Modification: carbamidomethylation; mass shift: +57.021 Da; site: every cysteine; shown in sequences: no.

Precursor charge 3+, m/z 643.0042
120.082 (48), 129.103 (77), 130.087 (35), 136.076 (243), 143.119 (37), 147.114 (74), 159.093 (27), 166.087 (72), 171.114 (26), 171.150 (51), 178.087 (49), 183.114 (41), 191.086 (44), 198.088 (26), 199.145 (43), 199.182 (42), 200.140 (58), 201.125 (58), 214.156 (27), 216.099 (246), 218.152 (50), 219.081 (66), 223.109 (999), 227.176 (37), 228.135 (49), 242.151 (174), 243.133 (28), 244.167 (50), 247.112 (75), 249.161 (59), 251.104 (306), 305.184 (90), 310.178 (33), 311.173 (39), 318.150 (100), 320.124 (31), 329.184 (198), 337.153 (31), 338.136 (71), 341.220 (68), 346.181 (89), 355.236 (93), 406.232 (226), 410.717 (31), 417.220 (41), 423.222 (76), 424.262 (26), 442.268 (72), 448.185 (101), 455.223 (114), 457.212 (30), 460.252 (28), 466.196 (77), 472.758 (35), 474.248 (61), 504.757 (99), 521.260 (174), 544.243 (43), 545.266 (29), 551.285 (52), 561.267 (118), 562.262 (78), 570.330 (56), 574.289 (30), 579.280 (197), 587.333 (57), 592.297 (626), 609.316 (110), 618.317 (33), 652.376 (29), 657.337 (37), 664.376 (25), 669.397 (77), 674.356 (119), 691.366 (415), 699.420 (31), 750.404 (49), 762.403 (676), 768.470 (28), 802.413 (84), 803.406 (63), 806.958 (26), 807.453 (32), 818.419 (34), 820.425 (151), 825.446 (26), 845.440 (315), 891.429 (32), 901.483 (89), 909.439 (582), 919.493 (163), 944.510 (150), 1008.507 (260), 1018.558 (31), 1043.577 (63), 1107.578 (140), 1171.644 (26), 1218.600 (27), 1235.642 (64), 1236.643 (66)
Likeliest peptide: SYSQLLQVVM[+15.9949]AVADTSAK
Chance of being right: 99%
Modified residues: oxidation on M10; Molecular formula: C83H139N21O29S; Calculated monoisotopic mass: 1925.9768 Da; Precursor mass error: +7.2 ppm; Matched intensity: 87%; Cleavages seen: 16 of 17; Order not fixed by the main ion series: S1-Y2
Identified fragments:
129.103,y1-H2O
130.087,y1-NH3
136.076,immonium Y
143.119,int. AV-CO
147.114,y1
171.114,int. AV
171.150,int. VV-CO
191.086,int. M[+15.9949]A-CO
198.088,int. SQ-H2O
199.145,int. VV
199.182,int. LL-CO
200.140,y2-H2O
201.125,y2-NH3
214.156,int. QL-CO
216.099,int. SQ
218.152,y2
219.081,int. M[+15.9949]A
223.109,a2
227.176,int. LL
228.135,int. QV
242.151,int. QL
247.112,int. VM[+15.9949]
251.104,b2
305.184,y3
311.173,int. SQL-H2O
318.150,int. VM[+15.9949]A
320.124,b3-H2O
329.184,int. SQL
338.136,b3
341.220,int. LQV
346.181,int. VVM[+15.9949]
355.236,int. QLL
406.232,y4
417.220,int. VVM[+15.9949]A
423.222,y9-CH4SO++
442.268,int. SQLL
448.185,b4-H2O
455.223,y9++
466.196,b4
472.758,y10-CH4SO++
504.757,y10++
521.260,y5
551.285,a5
561.267,b5-H2O
574.289,y6-H2O
579.280,b5
592.297,y6
609.316,y12-H2O++
618.317,y12++
674.356,b6-H2O
691.366,y7
762.403,y8
802.413,b7-H2O
820.425,b7
845.440,y9-CH4SO
891.429,y9-H2O
901.483,b8-H2O
909.439,y9
919.493,b8
944.510,y10-CH4SO
1008.507,y10
1018.558,b9
1043.577,y11-CH4SO
1107.578,y11
1171.644,y12-CH4SO
1218.600,y12-NH3
1235.642,y12
1236.643,b11

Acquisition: The sample was prepared from Homo sapiens. The data were collected using HCD fragmentation.